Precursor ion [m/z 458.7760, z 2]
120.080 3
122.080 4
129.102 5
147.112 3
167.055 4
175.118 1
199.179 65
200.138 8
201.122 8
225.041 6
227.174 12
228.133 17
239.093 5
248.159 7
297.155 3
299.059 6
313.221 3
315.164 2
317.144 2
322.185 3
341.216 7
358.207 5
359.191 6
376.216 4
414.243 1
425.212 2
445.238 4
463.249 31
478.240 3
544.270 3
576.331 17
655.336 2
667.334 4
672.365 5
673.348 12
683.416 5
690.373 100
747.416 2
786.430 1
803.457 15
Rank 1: LINLSQTK
Posterior probability: 99%
Mods: none
Elemental formula: C40H73N11O13
Theoretical neutral mass: 915.5389 Da
Precursor error: -1.6 ppm
Precursor neutral mass: 915.537 Da
Order not shown by the fragments: none
Explained peaks:
m/z 147.112: y(1)
m/z 248.159: y(2)
m/z 376.216: y(3)
m/z 463.249: y(4)
m/z 576.331: y(5)
m/z 690.373: y(6)
m/z 803.457: y(7)
m/z 227.174: b(2)
m/z 341.216: b(3)
m/z 129.102: y(1)-H2O
m/z 358.207: y(3)-H2O
m/z 359.191: y(3)-NH3
m/z 445.238: y(4)-H2O
m/z 672.365: y(6)-H2O
m/z 673.348: y(6)-NH3
m/z 786.430: y(7)-NH3
m/z 199.179: a(2)
m/z 313.221: a(3)
m/z 200.138: IN-CO internal
m/z 201.122: LS internal
m/z 228.133: IN internal
m/z 297.155: NLS-H2O internal
m/z 315.164: NLS internal
m/z 317.144: SQT internal

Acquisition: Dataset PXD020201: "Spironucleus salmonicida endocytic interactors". Derived from Spironucleus salmonicida. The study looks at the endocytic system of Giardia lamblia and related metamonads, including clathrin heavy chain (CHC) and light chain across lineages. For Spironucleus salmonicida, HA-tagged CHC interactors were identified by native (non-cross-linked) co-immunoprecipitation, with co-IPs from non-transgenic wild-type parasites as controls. Sample conditions: extract: native anti-HA co-immunoprecipitation eluate. The protease here was trypsin. These spectra were measured on Orbitrap Fusion Lumos.